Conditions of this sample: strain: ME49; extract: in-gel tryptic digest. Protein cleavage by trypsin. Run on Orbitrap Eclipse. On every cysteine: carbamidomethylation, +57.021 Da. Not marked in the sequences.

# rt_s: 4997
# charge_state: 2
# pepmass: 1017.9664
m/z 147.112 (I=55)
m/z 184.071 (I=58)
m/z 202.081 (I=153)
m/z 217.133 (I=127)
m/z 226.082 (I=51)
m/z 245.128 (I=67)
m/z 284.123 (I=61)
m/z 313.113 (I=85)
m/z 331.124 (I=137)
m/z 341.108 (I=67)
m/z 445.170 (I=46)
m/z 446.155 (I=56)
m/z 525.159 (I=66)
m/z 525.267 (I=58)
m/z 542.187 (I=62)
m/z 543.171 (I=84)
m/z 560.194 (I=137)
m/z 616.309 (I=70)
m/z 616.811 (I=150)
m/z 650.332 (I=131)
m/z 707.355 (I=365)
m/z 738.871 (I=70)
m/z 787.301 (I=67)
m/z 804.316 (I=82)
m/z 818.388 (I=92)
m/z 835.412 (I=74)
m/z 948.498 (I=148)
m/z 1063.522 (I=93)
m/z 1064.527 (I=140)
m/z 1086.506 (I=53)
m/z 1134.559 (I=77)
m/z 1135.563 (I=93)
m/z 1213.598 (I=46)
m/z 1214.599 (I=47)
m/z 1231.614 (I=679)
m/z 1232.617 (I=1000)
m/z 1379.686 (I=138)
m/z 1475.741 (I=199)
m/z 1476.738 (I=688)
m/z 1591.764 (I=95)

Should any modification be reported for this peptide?
None.

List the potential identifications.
{"NSENDPFPADLQGPCFVK": "confident"}

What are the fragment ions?
- y1, 147.112
- b2-H2O, 184.071
- b2, 202.081
- int PF-CO, 217.133
- int PF, 245.128
- int PAD, 284.123
- b3-H2O, 313.113
- b3, 331.124
- b4, 445.170
- int PADLQ, 525.267
- b5-H2O, 542.187
- b5-NH3, 543.171
- b5, 560.194
- y11²⁺, 616.309
- y5, 650.332
- y6, 707.355
- b7, 804.316
- y7-NH3, 818.388
- y7, 835.412
- y8, 948.498
- y9, 1063.522
- y10, 1134.559
- y10 iso1, 1135.563
- y11-H2O, 1213.598
- y11-H2O iso1, 1214.599
- y11, 1231.614
- y11 iso1, 1232.617
- y13, 1475.741

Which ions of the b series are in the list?
b2, b3, b4, b5 and b7.

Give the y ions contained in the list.
y1, y5, y6, y7, y8, y9, y10, y11 and y13.

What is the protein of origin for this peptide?
K Homology domain-containing protein (TGME49_241170, S8FAG1), residues 439 to 456.